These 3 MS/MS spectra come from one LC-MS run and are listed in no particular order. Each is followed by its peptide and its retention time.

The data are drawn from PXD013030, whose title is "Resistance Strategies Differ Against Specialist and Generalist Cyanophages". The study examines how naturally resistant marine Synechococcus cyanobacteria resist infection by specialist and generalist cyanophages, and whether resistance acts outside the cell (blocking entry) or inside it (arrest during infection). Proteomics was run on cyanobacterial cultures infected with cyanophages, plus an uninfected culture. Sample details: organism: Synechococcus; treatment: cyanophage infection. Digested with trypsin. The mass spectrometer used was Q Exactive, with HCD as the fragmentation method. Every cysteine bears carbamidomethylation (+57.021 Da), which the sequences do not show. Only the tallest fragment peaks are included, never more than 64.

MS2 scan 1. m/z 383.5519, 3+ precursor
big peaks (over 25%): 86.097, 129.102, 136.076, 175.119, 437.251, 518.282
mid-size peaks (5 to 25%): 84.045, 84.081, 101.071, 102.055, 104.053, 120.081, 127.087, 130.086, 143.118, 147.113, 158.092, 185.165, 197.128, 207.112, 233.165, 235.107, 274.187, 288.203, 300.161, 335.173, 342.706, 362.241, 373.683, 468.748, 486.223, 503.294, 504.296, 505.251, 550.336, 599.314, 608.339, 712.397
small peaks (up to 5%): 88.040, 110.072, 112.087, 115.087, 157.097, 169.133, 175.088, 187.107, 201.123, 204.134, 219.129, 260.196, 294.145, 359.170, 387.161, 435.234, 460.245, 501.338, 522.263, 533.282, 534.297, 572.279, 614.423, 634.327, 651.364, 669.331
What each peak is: y1 at 175.119 | y2 at 274.187 | y3 at 437.251 | y3 2+ at 219.129 | y4 at 550.336 | y7 2+ at 468.748 | y8 2+ at 518.282 | b5 at 599.314 | b5 2+ at 300.161 | b6 at 712.397 | y1-NH3 at 158.092 | a2 at 185.165 | int RDD at 387.161 | L/I immonium at 86.097 | D immonium at 88.040 | R-NH3 immonium at 112.087 | Y immonium at 136.076
Likeliest peptide: LVRDDLYVR
Conf.: confident
RT (min): 83.6

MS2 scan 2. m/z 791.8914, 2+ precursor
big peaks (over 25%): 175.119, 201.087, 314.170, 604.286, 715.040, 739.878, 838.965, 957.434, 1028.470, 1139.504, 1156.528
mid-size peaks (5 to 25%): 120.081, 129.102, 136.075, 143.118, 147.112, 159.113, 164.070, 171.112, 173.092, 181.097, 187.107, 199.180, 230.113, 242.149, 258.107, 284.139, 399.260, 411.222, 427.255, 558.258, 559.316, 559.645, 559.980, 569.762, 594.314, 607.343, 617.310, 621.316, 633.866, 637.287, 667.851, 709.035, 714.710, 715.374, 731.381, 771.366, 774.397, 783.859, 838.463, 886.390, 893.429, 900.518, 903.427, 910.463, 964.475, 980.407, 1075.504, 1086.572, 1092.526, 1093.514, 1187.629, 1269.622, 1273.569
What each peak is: y1 at 147.112 | y3 at 411.222 | y4 at 558.258 | y6 at 771.366 | y7 at 886.390 | y8 at 957.434 | y9 at 1028.470 | y10 at 1156.528 | y11 at 1269.622 | b2 at 201.087 | b3 at 314.170 | b4 at 427.255 | y1-H2O at 129.102 | y8-CH4SO at 893.429 | y9-CH4SO at 964.475 | y10-CH4SO at 1092.526 | y10-NH3 at 1139.504 | y10-H2O 2+ at 569.762 | a2 at 173.092 | a4 at 399.260 | int AAD at 258.107 | Y immonium at 136.075
Likeliest peptide: AELIQAADNVM[+15.9949]TYK
Conf.: confident
RT (min): 121.6

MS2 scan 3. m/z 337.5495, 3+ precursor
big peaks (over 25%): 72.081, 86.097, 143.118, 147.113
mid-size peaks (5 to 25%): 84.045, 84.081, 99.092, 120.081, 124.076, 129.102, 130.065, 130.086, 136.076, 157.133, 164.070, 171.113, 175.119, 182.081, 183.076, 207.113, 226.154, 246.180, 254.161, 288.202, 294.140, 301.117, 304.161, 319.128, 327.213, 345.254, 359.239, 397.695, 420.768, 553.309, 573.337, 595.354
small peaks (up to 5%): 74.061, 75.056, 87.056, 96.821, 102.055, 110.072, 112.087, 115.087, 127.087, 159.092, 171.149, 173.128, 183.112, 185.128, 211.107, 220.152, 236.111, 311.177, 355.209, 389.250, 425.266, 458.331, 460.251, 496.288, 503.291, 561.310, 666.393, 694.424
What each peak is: y1 at 147.113 | y1 2+ at 74.061 | y2 at 246.180 | y3 2+ at 173.128 | y4 at 458.331 | y7 2+ at 420.768 | b2 at 171.113 | b3 at 327.213 | b5 at 553.309 | b6 at 666.393 | y1-H2O at 129.102 | y1-NH3 at 130.086 | a2 at 143.118 | int RP at 254.161 | int IRPE at 496.288 | V immonium at 72.081 | E-H2O immonium at 84.045 | K-NH3 immonium at 84.081 | L/I immonium at 86.097 | E immonium at 102.055 | R-NH3 immonium at 112.087
Likeliest peptide: GIRPELVVK
Conf.: confident
RT (min): 82.8